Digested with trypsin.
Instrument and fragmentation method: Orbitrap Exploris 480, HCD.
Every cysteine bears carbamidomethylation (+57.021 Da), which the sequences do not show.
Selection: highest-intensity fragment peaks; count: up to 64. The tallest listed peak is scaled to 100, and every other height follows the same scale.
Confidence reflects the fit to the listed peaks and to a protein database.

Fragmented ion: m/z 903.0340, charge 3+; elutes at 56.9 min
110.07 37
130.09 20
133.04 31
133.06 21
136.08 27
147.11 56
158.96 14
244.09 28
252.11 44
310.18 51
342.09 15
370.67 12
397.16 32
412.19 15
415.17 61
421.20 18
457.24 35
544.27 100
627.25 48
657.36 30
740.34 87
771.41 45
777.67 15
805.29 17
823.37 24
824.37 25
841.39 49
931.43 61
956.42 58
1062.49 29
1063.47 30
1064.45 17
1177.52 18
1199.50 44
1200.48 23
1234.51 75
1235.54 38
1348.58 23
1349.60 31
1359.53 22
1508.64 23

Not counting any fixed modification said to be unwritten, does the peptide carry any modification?
No, nothing to report.

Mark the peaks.
y4+ at 544.27, b6+ at 740.34, y10+ at 1234.51, y7+ at 931.43, b3+ at 415.17, b8+ at 956.42, y1+ at 147.11, y2+ at 310.18, b7+ at 841.39, b5+ at 627.25, y6+ at 771.41, b2+ at 252.11, b10+ at 1199.50, H immonium at 110.07, y3+ at 457.24, b3-H2O+ at 397.16, C(cam) immonium at 133.04, y5+ at 657.36, y8+ at 1062.49, int(DQ) at 244.09, Y immonium at 136.08, b7-NH3+ at 824.37, b7-H2O+ at 823.37, y11+ at 1348.58, b11+ at 1359.53, y1-NH3+ at 130.09, y9+ at 1177.52, b7++ at 421.20, b7-H2O++ at 412.19, b6++ at 370.67

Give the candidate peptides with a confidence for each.
HNYPDLTDQDCNGDMCNLSFYK
Reliability: 99%

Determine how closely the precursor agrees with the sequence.
The calculated m/z equals 903.0334; accordingly, the error equals +0.6 ppm.

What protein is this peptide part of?
Opioid growth factor receptor (Ogfr, Q99PG2), residues 67 to 88.

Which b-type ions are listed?
b2, b3, b5, b6, b7, b8, b10 and b11.

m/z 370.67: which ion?
mz=370.67; ion=b6++; description=the first 6 residues (HNYPDL), charge 2+